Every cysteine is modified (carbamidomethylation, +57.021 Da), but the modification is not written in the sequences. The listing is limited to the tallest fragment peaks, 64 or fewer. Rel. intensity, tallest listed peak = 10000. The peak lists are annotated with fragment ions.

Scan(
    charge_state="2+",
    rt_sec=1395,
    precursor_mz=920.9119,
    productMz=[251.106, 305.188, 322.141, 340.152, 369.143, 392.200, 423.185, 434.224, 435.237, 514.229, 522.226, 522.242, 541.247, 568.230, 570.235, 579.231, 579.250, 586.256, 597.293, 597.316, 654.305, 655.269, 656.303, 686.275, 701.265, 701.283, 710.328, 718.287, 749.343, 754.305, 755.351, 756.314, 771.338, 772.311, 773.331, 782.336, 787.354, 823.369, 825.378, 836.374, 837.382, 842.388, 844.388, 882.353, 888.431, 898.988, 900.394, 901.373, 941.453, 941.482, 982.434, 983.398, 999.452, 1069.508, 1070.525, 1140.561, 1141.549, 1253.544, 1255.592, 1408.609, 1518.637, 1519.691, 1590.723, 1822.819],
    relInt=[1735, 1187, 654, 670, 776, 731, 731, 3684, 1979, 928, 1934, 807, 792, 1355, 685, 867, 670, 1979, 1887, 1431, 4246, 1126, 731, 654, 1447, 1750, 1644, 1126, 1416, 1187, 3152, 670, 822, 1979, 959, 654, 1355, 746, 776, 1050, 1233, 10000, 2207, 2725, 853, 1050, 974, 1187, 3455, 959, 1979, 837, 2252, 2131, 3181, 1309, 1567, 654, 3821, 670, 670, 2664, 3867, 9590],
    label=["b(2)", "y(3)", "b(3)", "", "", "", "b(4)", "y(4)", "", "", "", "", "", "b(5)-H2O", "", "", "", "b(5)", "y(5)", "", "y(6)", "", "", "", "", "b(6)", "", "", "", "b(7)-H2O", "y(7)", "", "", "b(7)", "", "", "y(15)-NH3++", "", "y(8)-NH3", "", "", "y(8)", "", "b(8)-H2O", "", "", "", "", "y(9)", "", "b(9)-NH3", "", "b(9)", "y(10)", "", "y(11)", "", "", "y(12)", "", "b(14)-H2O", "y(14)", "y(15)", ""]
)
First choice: SYATYDAQVSTGYETGK, 99%
Bond coverage: 13 of 16; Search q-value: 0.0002; Source protein: TonB-dependent receptor (CCNA_01859, A0A0H3C8C8); Location: 183-199; Organism: Caulobacter vibrioides

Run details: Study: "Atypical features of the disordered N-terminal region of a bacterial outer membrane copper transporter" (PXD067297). The sample analysed here came from Caulobacter vibrioides NA1000. Sample conditions: strain: NA1000; medium: PYE. Peptides were produced with trypsin as the protease. Note that the instrument was timsTOF Pro.